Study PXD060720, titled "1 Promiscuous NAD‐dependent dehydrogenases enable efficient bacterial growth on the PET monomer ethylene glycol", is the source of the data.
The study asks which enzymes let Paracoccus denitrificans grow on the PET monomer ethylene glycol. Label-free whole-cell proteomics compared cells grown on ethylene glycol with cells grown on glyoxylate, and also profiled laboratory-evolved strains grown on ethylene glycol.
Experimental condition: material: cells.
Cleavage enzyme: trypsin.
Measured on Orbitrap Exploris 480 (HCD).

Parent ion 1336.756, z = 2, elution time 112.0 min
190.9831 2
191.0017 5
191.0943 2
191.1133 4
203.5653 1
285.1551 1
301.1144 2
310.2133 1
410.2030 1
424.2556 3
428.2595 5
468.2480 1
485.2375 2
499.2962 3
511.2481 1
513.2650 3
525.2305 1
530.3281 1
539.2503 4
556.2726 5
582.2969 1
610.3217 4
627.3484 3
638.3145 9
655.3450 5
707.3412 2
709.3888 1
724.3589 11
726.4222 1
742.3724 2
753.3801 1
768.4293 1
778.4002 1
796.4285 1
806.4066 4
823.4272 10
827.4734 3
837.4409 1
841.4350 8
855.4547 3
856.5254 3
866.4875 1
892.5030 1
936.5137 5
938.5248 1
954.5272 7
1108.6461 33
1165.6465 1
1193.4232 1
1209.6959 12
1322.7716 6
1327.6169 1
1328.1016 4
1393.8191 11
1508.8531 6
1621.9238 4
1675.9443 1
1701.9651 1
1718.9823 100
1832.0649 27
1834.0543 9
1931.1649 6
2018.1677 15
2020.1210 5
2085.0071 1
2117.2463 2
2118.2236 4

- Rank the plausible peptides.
    AALGNEVSVLPLDALTPALTNLAGPVR (high, 99%)

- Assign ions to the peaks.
  428.2595 is y4, 499.2962 is y5, 726.4222 is y7, 827.4734 is y8, 1108.6461 is y11, 1209.6959 is y12, 1322.7716 is y13, 1393.8191 is y14, 1508.8531 is y15, 1621.9238 is y16, 1718.9823 is y17, 1832.0649 is y18, 2018.1677 is y20, 2117.2463 is y21, 556.2726 is b6, 655.3450 is b7, 742.3724 is b8, 841.4350 is b9, 954.5272 is b10, 1701.9651 is y17-NH3, 410.2030 is b5-NH3, 539.2503 is b6-NH3, 638.3145 is b7-NH3, 724.3589 is b8-H2O, 823.4272 is b9-H2O, 936.5137 is b10-H2O, 627.3484 is a7, 285.1551 is int(LGN), 301.1144 is int(GNE), 310.2133 is int(VLP)